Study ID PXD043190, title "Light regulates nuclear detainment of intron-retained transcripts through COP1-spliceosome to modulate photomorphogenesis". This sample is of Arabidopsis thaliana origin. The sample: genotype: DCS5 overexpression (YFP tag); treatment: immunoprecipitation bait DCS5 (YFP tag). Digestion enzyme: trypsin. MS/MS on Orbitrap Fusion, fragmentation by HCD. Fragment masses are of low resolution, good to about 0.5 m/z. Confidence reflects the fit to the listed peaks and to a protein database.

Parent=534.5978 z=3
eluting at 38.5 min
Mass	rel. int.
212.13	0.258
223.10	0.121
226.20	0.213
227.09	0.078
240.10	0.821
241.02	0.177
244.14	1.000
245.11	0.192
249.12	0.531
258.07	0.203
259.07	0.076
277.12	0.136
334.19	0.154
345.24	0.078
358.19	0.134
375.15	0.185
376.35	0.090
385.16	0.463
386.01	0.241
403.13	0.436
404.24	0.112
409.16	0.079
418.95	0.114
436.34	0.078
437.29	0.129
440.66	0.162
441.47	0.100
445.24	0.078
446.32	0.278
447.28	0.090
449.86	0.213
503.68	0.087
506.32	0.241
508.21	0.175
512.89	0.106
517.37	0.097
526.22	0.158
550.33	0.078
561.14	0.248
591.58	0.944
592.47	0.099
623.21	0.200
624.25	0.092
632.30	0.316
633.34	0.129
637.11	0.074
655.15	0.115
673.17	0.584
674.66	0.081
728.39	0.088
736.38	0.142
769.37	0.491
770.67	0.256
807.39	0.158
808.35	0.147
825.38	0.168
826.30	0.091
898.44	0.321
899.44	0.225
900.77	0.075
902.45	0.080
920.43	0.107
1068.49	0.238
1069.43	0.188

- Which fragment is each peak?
  244.14 y2 +PK, 345.24 y3 +T, 446.32 y4 +T, 561.14 y5 +D, 632.30 y6 +A, 769.37 y7 +H, 385.16 y7^2, 898.44 y8 +E, 449.86 y8^2, 506.32 y9^2 +L, 1068.49 y10 +G, 591.58 y11^2 +L, 673.17 y12^2 +Y, 258.07 b2 +EQ, 240.10 b2-H2O, 403.13 b3-H2O, 404.24 b3-H2O isotope, 447.28 y4 isotope, 633.34 y6 isotope, 899.44 y8 isotope, 1069.43 y10 isotope

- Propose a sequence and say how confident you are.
  EQYLGLEHADTTPK
Probability: 99%
Other possibilities: none

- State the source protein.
  Ubiquitin C-terminal hydrolase 12 (UBP12, Q9FPT1), residues 1083 to 1096 (other genes whose proteins hold it: 3).

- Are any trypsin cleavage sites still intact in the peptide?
  Missed cleavages: none.

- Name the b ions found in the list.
  b2.

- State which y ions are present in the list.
  y2, y3, y4, y5, y6, y7, y8, y9, y10, y11 and y12.